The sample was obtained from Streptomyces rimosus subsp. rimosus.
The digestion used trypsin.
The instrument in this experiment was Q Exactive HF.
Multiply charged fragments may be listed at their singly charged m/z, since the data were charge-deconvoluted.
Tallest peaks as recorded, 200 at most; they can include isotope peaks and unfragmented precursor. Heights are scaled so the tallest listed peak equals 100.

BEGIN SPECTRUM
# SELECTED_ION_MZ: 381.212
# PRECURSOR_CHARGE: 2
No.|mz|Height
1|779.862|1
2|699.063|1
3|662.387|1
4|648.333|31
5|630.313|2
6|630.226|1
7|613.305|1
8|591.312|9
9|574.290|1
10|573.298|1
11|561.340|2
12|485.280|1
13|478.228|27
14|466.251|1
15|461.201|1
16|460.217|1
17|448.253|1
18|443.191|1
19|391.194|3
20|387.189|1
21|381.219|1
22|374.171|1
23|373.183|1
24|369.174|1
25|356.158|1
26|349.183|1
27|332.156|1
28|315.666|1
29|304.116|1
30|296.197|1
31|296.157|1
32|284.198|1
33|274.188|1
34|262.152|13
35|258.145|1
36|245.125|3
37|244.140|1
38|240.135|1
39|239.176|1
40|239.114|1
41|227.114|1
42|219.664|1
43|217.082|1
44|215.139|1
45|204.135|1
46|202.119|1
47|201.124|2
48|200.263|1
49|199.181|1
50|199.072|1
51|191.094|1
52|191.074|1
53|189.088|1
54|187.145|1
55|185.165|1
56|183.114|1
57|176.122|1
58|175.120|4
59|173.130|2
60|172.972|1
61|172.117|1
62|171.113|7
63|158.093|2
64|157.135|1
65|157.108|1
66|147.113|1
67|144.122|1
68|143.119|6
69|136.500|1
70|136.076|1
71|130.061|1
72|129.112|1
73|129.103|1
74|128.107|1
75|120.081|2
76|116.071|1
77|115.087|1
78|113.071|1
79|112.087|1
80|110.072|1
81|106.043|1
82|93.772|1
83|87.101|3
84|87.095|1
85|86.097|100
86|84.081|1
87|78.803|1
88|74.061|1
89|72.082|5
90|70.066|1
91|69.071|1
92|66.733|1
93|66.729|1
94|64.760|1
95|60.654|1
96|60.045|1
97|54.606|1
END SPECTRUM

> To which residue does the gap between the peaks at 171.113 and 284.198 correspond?
The step is 113.085; leucine or isoleucine (L/I) has residue mass 113.084 and matches it.

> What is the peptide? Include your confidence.
LGISESR
Chance of being right: 0.99

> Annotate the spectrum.
86.097 imm L/I, 648.333 y6, 478.228 y4, 262.152 y2, 591.312 y5, 171.113 b2, 143.119 a2, 175.120 y1, 391.194 y3, 87.101 imm L/I iso1, 245.125 y2-NH3, 173.130 IS-CO internal, 201.124 IS internal, 158.093 y1-NH3, 461.201 y4-NH3, 217.082 SE internal, 112.087 imm R-NH3, 460.217 y4-H2O, 296.157 y5^2+, 183.114 IS-H2O internal, 258.145 GIS internal, 172.117 b2 iso1, 304.116 SES internal, 60.045 imm S, 284.198 b3, 176.122 y1 iso1, 373.183 y3-H2O, 374.171 y3-NH3, 315.666 y6-H2O^2+, 240.135 GIS-H2O internal, 244.140 y2-H2O, 189.088 SE-CO internal, 199.072 SE-H2O internal, 573.298 y5-H2O, 574.290 y5-NH3, 387.189 GISE internal, 144.122 a2 iso1, 129.112 imm R, 157.108 y1-H2O